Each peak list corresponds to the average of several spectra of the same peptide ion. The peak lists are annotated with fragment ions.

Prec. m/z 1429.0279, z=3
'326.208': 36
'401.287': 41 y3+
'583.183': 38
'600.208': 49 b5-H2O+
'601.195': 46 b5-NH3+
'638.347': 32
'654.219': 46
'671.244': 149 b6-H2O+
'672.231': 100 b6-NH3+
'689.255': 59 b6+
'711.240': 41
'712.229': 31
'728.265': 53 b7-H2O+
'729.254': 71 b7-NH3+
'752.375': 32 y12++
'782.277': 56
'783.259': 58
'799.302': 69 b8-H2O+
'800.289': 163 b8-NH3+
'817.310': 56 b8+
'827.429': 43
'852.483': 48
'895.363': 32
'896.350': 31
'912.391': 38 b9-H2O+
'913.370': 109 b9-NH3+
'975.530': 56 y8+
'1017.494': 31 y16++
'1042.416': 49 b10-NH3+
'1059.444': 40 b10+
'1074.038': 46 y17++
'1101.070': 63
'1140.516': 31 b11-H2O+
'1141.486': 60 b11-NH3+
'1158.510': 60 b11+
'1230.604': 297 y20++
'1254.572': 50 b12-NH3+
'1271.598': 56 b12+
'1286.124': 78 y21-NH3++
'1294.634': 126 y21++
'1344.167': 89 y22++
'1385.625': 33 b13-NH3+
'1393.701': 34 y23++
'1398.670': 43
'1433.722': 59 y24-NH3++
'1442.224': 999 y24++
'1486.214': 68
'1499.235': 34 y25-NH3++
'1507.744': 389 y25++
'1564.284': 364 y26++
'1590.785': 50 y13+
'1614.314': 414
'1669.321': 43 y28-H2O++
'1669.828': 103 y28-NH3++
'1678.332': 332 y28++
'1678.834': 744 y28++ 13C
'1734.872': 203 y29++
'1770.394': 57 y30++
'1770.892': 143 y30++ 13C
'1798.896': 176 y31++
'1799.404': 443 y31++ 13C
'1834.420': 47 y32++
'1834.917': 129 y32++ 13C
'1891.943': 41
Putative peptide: EEMNNAGAIEVLMPVVQPSELWQESGRWEQYGPELLR (99%)
Mods: none | Elemental formula: C189H290N50O60S2 | Theoretical neutral mass: 4284.0620 Da | Matched intensity: 85% | Bonds covered: 19 of 36

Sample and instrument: Sample: Escherichia coli. Fragmentation method: HCD.